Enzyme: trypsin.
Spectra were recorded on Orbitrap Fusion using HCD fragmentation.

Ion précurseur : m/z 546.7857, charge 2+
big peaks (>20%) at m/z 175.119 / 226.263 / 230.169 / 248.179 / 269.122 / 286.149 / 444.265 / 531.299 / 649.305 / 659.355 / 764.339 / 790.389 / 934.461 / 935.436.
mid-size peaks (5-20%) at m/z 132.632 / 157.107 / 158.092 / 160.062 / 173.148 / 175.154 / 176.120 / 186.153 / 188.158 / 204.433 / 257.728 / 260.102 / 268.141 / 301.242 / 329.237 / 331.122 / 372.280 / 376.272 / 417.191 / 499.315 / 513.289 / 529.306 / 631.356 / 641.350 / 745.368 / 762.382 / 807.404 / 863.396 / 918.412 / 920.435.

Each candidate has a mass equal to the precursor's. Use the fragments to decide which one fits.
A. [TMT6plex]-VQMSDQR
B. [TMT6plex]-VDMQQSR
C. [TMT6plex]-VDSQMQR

C
Matching the b and y ions to the spectrum gives 4 for A, 5 for B and 8 for C.

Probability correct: 0.99
Labelled peaks: 175.119 is y1, 230.169 is tag ion, 649.305 is y5, 659.355 is b4, 444.265 is b2, 764.339 is y6, 531.299 is b3, 286.149 is y2-NH3, 790.389 is b5, 631.356 is a4, 301.242 is a1, 329.237 is b1, 417.191 is y3-NH3, 158.092 is y1-NH3, 513.289 is b3-H2O, 157.107 is y1-H2O, 331.122 is internal DSQ, 176.120 is y1 isotope, 641.350 is b4-H2O